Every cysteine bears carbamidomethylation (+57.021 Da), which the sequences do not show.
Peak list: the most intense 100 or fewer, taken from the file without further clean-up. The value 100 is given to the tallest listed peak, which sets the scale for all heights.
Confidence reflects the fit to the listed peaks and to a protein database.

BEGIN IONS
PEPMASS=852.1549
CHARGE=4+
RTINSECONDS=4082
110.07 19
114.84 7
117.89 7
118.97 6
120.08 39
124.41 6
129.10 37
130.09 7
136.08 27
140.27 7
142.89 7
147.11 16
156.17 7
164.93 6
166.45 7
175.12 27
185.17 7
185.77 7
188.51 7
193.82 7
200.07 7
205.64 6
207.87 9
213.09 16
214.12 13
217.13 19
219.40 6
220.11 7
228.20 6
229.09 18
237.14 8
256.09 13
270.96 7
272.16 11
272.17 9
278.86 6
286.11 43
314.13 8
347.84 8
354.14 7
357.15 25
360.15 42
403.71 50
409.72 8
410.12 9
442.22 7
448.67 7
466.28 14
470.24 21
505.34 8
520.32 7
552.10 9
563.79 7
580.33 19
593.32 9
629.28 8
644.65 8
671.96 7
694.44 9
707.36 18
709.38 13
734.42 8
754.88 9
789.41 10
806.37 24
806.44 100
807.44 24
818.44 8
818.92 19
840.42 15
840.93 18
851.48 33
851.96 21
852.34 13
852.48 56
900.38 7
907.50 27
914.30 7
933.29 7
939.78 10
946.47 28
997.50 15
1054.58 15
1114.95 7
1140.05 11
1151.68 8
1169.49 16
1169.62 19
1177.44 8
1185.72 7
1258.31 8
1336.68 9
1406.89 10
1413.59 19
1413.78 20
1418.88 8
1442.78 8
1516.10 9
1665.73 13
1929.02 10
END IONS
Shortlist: {"[Carbamyl]-GAGGALFVHRDTPENNPDTPFDFTPENYKR": "probable, 90%"}
Mods: carbamylation on the N-terminus | Molecular formula: C150H217N43O49 | Precursor mass error: +2.8 ppm | Cleavages seen: 8 of 29 | Taxon: Homo sapiens
Fragment assignments:
ion	m/z
immonium H	110.07
immonium F	120.08
immonium Y	136.08
y(1)	175.12
b(3)	229.09
b(4)	286.11
DTP internal	314.13
b(5)	357.15
PFD internal	360.15
y(6)(2+)	403.71
y(3)	466.28
b(6)	470.24
y(4)	580.33
y(13)-H2O(2+)	806.37

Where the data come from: Organism(s): Homo sapiens. Conditions of this sample: clinical group: histologically normal; time: adult; material: frontal cortex; extract: basic reversed-phase peptide fractionation; method: basic reversed-phase fractionation, LTQ Orbitrap Elite; fraction: 16. Fragmentation used: HCD.